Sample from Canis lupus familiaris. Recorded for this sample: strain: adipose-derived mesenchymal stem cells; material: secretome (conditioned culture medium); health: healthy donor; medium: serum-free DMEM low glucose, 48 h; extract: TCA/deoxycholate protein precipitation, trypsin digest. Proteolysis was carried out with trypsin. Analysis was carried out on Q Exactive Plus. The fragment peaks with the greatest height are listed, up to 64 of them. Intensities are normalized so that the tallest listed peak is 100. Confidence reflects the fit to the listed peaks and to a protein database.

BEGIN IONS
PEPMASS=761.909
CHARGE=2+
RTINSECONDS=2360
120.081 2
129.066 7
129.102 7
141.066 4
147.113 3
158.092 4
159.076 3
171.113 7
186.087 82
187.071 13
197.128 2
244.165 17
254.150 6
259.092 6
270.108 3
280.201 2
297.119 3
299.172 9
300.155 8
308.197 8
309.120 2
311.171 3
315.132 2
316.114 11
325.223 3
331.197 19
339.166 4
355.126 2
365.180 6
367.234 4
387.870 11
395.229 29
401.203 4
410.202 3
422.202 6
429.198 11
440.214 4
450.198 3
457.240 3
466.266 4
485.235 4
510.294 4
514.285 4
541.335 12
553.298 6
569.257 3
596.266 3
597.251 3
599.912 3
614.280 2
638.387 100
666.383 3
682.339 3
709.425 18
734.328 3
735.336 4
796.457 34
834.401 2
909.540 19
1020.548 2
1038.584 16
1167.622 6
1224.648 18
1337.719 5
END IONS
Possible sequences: {"GQLGEEISAPPLSPK": 0.99}
PTMs: none; Calculated mass: 1521.8039 Da; Intensity explained: 80%; Backbone bonds with an ion: 12 of 14
Interpreted peaks:
- 638.39: y6
- 186.09: b2
- 796.46: y8
- 395.23: int PPLS
- 909.54: y9
- 331.20: y3
- 1224.65: y12
- 709.43: y7
- 244.17: y2
- 1038.58: y10
- 187.07: int GE
- 541.34: y5
- 429.20: int LGEE
- 316.11: int GEE
- 299.17: b3
- 300.16: int LGE
- 308.20: int PPL
- 129.10: y1-H2O
- 171.11: int LG
- 259.09: int EE
- 1167.62: y11
- 141.07: int SA-H2O
- 339.17: b4-NH3
- 485.24: b5
- 158.09: a2
- 401.20: int EISA
- 147.11: y1
- 597.25: b6-NH3
- 457.24: a5
- 159.08: int SA
- 596.27: b6-H2O
- 614.28: b6